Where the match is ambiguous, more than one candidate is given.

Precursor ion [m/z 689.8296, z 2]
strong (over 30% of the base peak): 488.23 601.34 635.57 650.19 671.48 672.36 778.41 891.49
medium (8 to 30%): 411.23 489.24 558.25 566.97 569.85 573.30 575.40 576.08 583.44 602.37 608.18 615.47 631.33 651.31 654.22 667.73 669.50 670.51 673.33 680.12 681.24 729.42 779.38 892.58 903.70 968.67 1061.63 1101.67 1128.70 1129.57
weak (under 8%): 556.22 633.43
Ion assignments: y3 411.23 | b5 488.23 | b5 iso1 489.24 | y11^2 566.97 | b6 601.34 | b6 iso1 602.37 | b12^2 615.47 | y6-NH3 633.43 | y6 650.19 | y6 iso1 651.31 | b7 729.42 | y7 778.41 | y7 iso1 779.38 | y8 891.49 | y8 iso1 892.58 | b10 968.67 | y10 1061.63 | b11 1128.70 | b11 iso1 1129.57
Candidates, best first: {"DMAGLLKPAAC[+57.0215]TM": "99%"}
Modified residues: carbamidomethylation on C11
Mass error: -0.6 ppm
Share of listed intensity explained: 55%
Precursor neutral mass: 1377.645 Da

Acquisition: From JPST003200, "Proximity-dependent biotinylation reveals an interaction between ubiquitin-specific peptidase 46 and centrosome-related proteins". The sample was prepared from Mus musculus. Experimental condition: strain: Neuro2a; material: cells; treatment: biotin; extract: streptavidin pull-down, SDS-PAGE gel slice, in-gel trypsin digest; method: nanoLC C18, LTQ-Orbitrap Velos Pro, data-dependent CID. Protease: trypsin. MS2 resolution: low (0.5 m/z tolerance).